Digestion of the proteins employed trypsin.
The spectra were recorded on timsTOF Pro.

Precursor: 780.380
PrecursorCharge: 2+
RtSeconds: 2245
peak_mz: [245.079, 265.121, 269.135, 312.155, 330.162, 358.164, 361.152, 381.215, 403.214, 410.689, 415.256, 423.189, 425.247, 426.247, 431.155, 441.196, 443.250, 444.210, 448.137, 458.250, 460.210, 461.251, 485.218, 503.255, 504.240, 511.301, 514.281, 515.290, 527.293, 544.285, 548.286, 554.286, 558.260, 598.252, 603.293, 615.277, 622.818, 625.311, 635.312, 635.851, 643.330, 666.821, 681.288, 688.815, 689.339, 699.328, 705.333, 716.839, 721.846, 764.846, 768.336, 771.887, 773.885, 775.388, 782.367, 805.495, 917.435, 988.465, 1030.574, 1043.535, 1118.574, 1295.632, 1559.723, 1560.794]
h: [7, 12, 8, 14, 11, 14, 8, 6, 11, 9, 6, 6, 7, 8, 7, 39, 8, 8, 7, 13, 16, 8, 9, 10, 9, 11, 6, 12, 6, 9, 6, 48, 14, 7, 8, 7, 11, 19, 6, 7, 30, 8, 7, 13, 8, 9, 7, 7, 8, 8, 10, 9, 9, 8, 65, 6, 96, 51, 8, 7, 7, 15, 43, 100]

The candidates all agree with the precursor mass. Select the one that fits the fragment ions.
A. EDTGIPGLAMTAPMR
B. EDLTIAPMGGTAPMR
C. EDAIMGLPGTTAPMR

B.

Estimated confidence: very high, 99%
Ions assigned: 245.079 b2, 330.162 a3, 358.164 b3, 403.214 y3, 410.689 y8++, 441.196 b4-H2O, 443.250 int DLTI, 554.286 b5-H2O, 558.260 y5-NH3, 625.311 b6-H2O, 643.330 b6, 689.339 y7, 917.435 y9, 988.465 y10